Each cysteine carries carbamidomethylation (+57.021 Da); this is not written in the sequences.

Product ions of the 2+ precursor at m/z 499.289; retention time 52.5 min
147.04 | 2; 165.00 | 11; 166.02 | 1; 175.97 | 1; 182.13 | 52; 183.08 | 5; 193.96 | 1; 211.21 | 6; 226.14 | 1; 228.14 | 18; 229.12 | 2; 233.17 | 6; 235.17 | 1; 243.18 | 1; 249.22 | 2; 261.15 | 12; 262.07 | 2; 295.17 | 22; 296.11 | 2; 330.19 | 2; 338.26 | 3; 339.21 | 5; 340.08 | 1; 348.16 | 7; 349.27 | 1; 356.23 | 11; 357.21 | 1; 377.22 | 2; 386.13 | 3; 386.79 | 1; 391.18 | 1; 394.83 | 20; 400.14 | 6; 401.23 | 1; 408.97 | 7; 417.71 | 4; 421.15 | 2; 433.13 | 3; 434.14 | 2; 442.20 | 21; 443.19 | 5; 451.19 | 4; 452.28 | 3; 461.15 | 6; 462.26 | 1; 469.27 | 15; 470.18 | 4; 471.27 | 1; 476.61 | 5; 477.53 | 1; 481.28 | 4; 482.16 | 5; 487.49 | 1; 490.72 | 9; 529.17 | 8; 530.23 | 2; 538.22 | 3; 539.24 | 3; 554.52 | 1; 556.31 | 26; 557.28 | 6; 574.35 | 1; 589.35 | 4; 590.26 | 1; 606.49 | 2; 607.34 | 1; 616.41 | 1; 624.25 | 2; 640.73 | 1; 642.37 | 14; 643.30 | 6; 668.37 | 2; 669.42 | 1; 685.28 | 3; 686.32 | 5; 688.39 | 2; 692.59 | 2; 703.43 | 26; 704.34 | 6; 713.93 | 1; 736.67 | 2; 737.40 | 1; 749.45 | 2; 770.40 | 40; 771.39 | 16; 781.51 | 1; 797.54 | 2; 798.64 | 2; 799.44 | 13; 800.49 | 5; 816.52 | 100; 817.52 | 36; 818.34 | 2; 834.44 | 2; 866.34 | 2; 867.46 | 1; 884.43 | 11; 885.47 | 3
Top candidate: LNKLSFLY, confident
Monoisotopic mass: 996.5644 Da; Source protein: Mimecan (Ogn, Q62000); Position in protein: 212-219; Measured neutral mass: 996.563 Da
Peak labels: 165.00 = y1-17, 182.13 = y1, 211.21 = b2-17, 228.14 = b2, 295.17 = y2, 338.26 = b3-18, 339.21 = b3-17, 356.23 = b3, 357.21 = b3+i, 442.20 = y3, 443.19 = y3+i, 469.27 = b4, 470.18 = b4+i, 529.17 = y4, 530.23 = y4+i, 556.31 = b5, 557.28 = b5+i, 642.37 = y5, 643.30 = y5+i, 686.32 = b6-17, 703.43 = b6, 704.34 = b6+i, 770.40 = y6, 771.39 = y6+i, 799.44 = b7-17, 800.49 = b7-17+i, 816.52 = b7, 817.52 = b7+i, 884.43 = y7, 885.47 = y7+i

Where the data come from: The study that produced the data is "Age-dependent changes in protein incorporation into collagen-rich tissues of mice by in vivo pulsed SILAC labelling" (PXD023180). This one is from Mus musculus. Conditions of this sample: treatment: pulsed SILAC heavy lysine diet. The protease here was trypsin. Peptide fragmentation: CID. Expect fragment mass errors of up to 0.5 m/z.